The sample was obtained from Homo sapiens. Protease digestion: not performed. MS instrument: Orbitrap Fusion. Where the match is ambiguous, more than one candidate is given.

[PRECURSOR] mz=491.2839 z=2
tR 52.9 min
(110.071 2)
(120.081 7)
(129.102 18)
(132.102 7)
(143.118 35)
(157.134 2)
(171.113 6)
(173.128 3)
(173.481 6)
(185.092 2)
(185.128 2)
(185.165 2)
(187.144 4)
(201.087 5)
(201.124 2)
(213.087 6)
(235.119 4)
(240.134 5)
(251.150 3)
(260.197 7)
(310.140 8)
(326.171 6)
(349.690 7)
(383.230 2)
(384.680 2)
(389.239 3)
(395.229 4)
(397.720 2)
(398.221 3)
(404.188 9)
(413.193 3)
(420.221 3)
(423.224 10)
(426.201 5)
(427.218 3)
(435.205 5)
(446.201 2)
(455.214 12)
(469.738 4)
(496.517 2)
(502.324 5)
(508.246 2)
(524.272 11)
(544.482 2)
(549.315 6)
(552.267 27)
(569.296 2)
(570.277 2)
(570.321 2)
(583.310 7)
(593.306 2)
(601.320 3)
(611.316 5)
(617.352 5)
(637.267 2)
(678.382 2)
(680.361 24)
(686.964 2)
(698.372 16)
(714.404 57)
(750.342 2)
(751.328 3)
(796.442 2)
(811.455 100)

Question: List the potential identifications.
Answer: AVPPDLEKL 99%

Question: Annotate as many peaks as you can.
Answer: 811.455 -> y7 | 714.404 -> y6 | 143.118 -> a2 | 552.267 -> PPDLE internal | 680.361 -> PPDLEK internal | 455.214 -> PDLE internal | 423.224 -> PPDL internal | 310.140 -> PPD internal | 583.310 -> PDLEK internal | 260.197 -> y2 | 132.102 -> y1 | 171.113 -> b2 | 326.171 -> PDL internal | 213.087 -> PD internal | 617.352 -> y5 | 502.324 -> y4 | 389.239 -> y3 | 397.720 -> y7-NH3++ | 185.092 -> PD-CO internal

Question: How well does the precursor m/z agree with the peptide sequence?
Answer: Since the calculated m/z is 491.2844, the error works out to -1.0 ppm.

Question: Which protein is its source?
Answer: Probable ATP-dependent RNA helicase DDX46 (DDX46, Q7L014), residues 744 to 752.

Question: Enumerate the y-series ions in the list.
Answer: y1, y2, y3, y4, y5, y6 and y7.